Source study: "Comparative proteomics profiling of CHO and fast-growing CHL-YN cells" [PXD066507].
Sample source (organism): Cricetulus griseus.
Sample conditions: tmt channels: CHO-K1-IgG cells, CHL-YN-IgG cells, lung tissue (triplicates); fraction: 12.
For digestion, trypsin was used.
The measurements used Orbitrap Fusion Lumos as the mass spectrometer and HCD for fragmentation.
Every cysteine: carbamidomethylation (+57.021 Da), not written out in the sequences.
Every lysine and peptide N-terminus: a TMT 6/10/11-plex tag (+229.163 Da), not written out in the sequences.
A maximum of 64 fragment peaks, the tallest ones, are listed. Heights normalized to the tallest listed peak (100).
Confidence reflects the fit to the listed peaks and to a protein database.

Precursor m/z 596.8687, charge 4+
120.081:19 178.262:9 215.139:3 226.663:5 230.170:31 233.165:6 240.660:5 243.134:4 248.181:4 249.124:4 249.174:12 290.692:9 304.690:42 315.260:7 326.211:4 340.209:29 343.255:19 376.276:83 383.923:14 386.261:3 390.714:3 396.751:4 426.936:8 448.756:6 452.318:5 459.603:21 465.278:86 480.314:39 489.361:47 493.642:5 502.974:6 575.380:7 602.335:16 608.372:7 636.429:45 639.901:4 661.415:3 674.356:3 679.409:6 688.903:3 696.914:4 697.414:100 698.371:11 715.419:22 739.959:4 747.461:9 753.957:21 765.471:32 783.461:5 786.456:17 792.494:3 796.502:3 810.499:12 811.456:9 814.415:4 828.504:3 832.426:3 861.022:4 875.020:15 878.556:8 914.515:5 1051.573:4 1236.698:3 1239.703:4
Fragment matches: {"376.276": "y(1)", "489.361": "y(2)", "636.429": "y(3)", "765.471": "y(4)", "878.556": "y(5)", "343.255": "b(1)", "480.314": "b(2)", "240.660": "b(2)(2+)", "608.372": "b(3)", "304.690": "b(3)(2+)", "679.409": "b(4)", "340.209": "b(4)(2+)", "792.494": "b(5)", "396.751": "b(5)(2+)", "575.380": "b(6)(2+)", "383.923": "b(6)(3+)", "639.901": "b(7)(2+)", "426.936": "b(7)(3+)", "697.414": "b(8)(2+)", "465.278": "b(8)(3+)", "753.957": "b(9)(2+)", "502.974": "b(9)(3+)", "810.499": "b(10)(2+)", "875.020": "b(11)(2+)", "747.461": "y(4)-H2O", "688.903": "b(8)-NH3(2+)", "315.260": "a(1)", "452.318": "a(2)", "215.139": "internal LE-CO", "243.134": "internal LE", "602.335": "internal KED", "715.419": "internal LKED", "120.081": "immonium F", "230.170": "tag ion"}
Proposed peptide: IHQALKEDILEFIK - 0.99
Modifications: only the fixed ones | Molecular formula: C103[13C]12H189N22[15N]3O28 | Calculated mass: 2383.4448 Da | Precursor error: +0.4 ppm | Cleavages seen: 13 of 13